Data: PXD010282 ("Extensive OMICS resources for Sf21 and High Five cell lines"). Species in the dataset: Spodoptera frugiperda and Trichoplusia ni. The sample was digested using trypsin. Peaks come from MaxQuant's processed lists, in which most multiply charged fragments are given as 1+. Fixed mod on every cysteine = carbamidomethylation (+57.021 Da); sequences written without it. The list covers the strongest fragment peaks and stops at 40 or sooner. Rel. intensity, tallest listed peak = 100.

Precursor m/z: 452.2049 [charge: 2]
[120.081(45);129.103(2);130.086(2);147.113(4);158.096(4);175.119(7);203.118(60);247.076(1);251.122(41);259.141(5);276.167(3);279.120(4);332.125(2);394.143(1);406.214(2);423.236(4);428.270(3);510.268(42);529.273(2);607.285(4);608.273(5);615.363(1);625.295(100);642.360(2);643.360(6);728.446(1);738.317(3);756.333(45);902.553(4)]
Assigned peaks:
- y1 +R, 175.119
- y2 +T, 276.167
- y3 +F, 423.236
- y4 +S, 510.268
- y5 +D, 625.295
- y6 +M, 756.333
- b2 +FM, 279.120
- b3 +D, 394.143
- y2-NH3, 259.141
- y5-H2O, 607.285
- y5-NH3, 608.273
- a2, 251.122
- int MD, 247.076
- imm. F, 120.081
Leading candidate: FMDSFTR
How sure: 99%
Elemental formula: C40H58N10O12S | Mass error: -0.4 ppm | Matched intensity: 76% | Bonds covered: 6 of 6 | Observed mass: 902.395 Da